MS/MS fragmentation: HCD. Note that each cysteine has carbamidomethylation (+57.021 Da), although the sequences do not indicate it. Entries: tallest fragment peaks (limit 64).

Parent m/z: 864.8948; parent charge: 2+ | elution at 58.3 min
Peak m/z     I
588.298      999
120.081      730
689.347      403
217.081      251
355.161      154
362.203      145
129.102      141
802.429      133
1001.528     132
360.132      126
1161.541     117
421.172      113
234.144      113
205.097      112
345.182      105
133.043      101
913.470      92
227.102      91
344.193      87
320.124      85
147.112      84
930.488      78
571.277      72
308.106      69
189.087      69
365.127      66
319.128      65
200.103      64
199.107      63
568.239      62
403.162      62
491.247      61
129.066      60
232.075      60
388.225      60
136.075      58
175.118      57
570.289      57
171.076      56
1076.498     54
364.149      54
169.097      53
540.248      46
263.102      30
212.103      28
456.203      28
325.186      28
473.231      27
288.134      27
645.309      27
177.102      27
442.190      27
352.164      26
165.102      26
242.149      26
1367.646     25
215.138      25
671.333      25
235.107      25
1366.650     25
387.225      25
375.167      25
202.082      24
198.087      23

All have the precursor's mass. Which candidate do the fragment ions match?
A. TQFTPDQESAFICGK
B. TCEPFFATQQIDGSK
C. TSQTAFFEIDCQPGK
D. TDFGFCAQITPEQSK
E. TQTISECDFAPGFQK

Chosen: D (TDFGFCAQITPEQSK).

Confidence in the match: confident
Peaks accounted for: y1 (147.112), y2 (234.144), y3 (362.203), y4 (491.247), y5 (588.298), y6 (689.347), y7 (802.429), y8 (930.488), y9 (1001.528), b2 (217.081), b3 (364.149), b4 (421.172), b5 (568.239), y1-18 (129.102), y3-18 (344.193), y4-18 (473.231), y5-18 (570.289), y5-17 (571.277), y6-18 (671.333), b4-18 (403.162), a2 (189.087), a5 (540.248), internal FG-28 (177.102), internal TP (199.107), internal AQ (200.103), internal FG (205.097), internal IT (215.138), internal PE (227.102), internal CA (232.075), internal DF-28 (235.107), internal QI (242.149), internal DF (263.102), internal FC (308.106), internal DFG (320.124), internal FGF (352.164), internal PEQ (355.161), internal CAQ (360.132), internal GFC (365.127), internal PEQS (442.190), immonium F (120.081), immonium C(cam) (133.043)